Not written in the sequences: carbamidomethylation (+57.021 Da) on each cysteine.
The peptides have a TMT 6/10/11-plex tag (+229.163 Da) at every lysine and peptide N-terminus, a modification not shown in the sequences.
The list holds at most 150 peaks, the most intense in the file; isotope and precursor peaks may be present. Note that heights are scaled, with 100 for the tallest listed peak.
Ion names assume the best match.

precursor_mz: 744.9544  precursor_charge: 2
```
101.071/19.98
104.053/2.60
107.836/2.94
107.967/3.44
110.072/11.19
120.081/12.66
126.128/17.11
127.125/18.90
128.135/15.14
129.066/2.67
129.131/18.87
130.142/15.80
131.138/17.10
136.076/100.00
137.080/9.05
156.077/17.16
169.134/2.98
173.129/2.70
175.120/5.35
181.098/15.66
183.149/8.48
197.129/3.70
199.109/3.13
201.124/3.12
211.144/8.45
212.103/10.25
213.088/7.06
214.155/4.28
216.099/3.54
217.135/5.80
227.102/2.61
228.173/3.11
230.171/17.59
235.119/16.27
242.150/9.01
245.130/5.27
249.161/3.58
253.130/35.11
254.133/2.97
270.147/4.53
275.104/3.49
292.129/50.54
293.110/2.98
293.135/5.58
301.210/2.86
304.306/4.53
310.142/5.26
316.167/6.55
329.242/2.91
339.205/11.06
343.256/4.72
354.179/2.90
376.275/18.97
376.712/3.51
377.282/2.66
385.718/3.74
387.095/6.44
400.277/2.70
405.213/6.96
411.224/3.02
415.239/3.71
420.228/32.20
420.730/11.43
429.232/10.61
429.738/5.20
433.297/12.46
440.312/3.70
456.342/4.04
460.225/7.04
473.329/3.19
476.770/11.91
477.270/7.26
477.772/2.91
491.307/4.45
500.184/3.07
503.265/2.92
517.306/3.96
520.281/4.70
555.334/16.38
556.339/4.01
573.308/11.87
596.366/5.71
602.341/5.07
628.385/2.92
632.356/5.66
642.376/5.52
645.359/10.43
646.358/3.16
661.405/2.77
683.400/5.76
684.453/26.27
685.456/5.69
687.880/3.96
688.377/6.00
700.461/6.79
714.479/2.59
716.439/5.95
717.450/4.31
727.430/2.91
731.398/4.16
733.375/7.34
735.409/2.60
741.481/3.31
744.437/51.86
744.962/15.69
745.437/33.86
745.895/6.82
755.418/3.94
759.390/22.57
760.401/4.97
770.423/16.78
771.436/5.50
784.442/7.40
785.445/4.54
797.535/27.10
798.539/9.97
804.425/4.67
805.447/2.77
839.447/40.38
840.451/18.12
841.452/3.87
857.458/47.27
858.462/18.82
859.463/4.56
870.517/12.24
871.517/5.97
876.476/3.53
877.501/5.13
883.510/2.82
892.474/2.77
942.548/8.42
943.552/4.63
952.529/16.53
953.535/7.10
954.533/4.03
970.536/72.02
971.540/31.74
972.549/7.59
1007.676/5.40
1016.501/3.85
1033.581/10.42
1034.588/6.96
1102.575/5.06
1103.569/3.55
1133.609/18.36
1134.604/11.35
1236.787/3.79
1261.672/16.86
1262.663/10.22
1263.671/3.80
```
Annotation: 156.077: y1 +H | 253.130: y2 +P | 354.179: y3 +T | 1033.581: y9 | 343.256: b1 +L | 456.342: b2 +L | 684.453: b4 +LD | 797.535: b5 +I | 1007.676: b7 +PL | 1236.787: b9 +QT | 235.119: y2-H2O | 744.962: precursor(2+) | 101.071: imm(Q) | 110.072: imm(H) | 230.171: tag ion | 126.128: tag reporter | 127.125: tag reporter | 128.135: tag reporter | 129.131: tag reporter | 130.142: tag reporter | 131.138: tag reporter | 254.133: y2+i | 685.456: b4+i | 798.539: b5+i | 1034.588: y9+i
Match: LLLDIPLQTPH - very likely
PTMs: only the fixed ones | Chemical formula: C67[13C]4H118N15[15N]O18 | Mass error: +1.9 ppm | Share of listed intensity explained: 22% | Bond coverage: 8 of 10 | Organism: Rattus norvegicus | Cleavage: one end was not made by the enzyme

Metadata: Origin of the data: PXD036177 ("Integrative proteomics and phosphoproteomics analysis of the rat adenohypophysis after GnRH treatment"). The sample material stems from Rattus norvegicus. The sample: material: adenohypophysis; multiplexed conditions: negative control and GnRH (gonadorelin) treated. The enzyme used for digestion was trypsin. Spectra were acquired by HCD fragmentation; the instrument was Q Exactive HF.